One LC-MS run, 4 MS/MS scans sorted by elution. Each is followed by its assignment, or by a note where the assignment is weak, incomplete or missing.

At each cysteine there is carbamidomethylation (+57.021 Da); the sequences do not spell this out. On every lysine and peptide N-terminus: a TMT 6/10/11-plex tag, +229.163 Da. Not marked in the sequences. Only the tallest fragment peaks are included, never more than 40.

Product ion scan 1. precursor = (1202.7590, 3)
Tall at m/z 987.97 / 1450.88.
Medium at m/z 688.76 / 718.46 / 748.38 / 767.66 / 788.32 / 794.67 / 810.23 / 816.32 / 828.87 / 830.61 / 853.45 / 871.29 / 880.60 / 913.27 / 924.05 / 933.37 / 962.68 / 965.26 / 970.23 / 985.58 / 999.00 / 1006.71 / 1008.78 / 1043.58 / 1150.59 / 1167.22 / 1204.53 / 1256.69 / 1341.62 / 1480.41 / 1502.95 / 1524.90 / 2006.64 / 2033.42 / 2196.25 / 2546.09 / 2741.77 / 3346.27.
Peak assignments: none
Peptide call: unidentified

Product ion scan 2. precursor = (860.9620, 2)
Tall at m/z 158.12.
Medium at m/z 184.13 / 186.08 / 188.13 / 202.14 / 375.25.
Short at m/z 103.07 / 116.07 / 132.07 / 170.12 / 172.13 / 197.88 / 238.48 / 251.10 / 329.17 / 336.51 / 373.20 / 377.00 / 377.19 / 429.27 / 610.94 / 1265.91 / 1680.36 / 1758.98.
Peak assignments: none
Peptide call: not identified

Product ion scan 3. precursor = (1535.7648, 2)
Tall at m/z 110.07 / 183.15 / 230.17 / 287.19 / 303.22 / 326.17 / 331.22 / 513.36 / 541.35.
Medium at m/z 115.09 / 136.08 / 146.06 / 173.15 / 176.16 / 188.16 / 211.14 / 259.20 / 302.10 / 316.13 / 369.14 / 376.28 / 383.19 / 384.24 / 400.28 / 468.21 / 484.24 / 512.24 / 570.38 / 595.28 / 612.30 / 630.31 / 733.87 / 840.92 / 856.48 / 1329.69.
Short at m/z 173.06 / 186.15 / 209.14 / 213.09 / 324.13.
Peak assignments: none
Peptide call: no reliable match

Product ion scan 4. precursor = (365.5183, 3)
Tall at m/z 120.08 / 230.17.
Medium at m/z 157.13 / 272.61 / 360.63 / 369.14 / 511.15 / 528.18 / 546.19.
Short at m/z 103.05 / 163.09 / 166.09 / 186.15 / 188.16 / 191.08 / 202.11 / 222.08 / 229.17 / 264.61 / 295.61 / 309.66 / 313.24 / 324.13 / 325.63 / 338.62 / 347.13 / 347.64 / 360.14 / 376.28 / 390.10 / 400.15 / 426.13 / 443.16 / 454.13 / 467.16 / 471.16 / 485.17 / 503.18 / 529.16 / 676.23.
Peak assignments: none
Peptide call: unidentified

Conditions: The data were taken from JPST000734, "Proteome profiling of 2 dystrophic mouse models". Source species: Mus musculus. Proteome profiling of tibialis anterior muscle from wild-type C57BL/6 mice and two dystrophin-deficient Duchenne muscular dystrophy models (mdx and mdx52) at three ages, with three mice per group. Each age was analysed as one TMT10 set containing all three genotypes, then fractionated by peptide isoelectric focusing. The sample: strain: C57BL/6 background; material: tibialis anterior muscle; health: mixed: healthy and Duchenne muscular dystrophy models; time: 80 weeks of age; multiplexed genotypes: wild type, mdx, mdx52 (3 mice each); fraction: IEF fraction 17. The digesting enzyme was trypsin. Which instrument and fragmentation? Q Exactive and HCD.